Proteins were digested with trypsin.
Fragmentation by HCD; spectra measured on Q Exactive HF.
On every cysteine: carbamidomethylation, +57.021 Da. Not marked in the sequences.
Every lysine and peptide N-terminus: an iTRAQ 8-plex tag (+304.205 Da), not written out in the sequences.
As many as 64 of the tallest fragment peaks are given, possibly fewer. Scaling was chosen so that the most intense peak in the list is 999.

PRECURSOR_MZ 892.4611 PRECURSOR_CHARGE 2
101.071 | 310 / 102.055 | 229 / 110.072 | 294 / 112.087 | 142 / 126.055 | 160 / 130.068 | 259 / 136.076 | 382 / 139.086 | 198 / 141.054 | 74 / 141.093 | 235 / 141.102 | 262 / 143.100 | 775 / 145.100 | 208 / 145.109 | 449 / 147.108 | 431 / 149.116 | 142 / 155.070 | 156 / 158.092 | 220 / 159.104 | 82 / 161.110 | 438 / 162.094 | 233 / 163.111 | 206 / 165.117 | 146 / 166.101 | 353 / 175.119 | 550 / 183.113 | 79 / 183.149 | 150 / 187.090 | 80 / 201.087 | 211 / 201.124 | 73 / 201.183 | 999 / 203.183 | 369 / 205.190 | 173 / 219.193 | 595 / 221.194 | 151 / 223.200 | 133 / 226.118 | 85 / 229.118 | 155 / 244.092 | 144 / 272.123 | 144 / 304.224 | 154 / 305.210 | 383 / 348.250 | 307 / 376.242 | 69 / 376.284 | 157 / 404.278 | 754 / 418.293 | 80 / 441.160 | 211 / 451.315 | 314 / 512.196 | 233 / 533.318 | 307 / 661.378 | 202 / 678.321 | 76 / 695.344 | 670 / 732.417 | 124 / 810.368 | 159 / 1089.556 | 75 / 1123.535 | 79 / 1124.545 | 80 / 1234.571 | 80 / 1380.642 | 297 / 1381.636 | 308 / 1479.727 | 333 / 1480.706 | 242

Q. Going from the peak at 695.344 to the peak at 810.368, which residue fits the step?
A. Subtraction gives 115.024, which matches the residue mass of aspartate (D) (115.027).

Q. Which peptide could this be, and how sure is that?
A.
- VEQALEDQFTSGR | high, 99%

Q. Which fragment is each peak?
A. 404.278 (b1), 695.344 (y6), 175.119 (y1), 305.210 (cleaved tag), 101.071 (imm(Q)), 1381.636 (y12 isotope), 533.318 (b2), 1380.642 (y12), 102.055 (imm(E)), 158.092 (y1-17), 661.378 (b3), 810.368 (y7), 376.284 (a1), 112.087 (imm(R-17)), 732.417 (b4), 1234.571 (y11-17), 1124.545 (y10 isotope), 1123.535 (y10), 678.321 (y6-17), 1089.556 (b7)

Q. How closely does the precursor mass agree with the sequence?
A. The m/z should be 892.4600 in theory, so the error is +1.2 ppm.

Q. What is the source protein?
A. Small ribosomal subunit protein eS8 (RpS8, Q8MLY8), residues 160 to 172.

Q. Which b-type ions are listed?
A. b1, b2, b3, b4 and b7.